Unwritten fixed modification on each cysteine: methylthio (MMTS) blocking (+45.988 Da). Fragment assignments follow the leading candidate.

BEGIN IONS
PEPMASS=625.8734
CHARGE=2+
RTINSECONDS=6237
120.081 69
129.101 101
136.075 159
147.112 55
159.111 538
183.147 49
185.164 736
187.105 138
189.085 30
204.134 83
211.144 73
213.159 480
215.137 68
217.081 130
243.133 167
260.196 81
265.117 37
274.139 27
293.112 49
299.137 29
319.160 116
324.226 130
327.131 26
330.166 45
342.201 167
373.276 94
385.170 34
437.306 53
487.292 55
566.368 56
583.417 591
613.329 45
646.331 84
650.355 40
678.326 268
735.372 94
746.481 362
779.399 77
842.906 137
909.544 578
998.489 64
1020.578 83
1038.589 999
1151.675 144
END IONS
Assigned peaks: 147.11 is y1 +K, 260.20 is y2 +I, 373.28 is y3 +I, 583.42 is y5 +PL, 746.48 is y6 +Y, 909.54 is y7 +Y, 1038.59 is y8 +E, 1151.68 is y9 +L, 213.16 is b2 +VL, 342.20 is b3 +E, 129.10 is y1-H2O, 1020.58 is y8-H2O, 185.16 is a2, 183.15 is internal PL-CO, 211.14 is internal PL, 215.14 is internal LE-CO, 243.13 is internal LE, 265.12 is internal EY-CO, 293.11 is internal EY, 299.14 is internal YY-CO, 324.23 is internal PLI, 327.13 is internal YY, 487.29 is internal YPLI, 136.08 is Imm-Y
Proposed peptide: VLEYYPLIIK
Certainty: 0.99
Lower-ranked matches: none in contention
Theoretical neutral mass: 1249.7322 Da | Precursor mass error: +0.0 ppm | Intensity explained: 71% | Bonds covered: 8 of 9 | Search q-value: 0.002 | From protein: Uncharacterized protein (POCTA_138.1.T1070186, A0A8S1WZQ4) | Location: 1860-1869 | Observed mass: 1249.732 Da | Order taken from the database: P6-L7

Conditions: Cleavage enzyme: trypsin. The instrument in this experiment was LTQ Orbitrap Elite.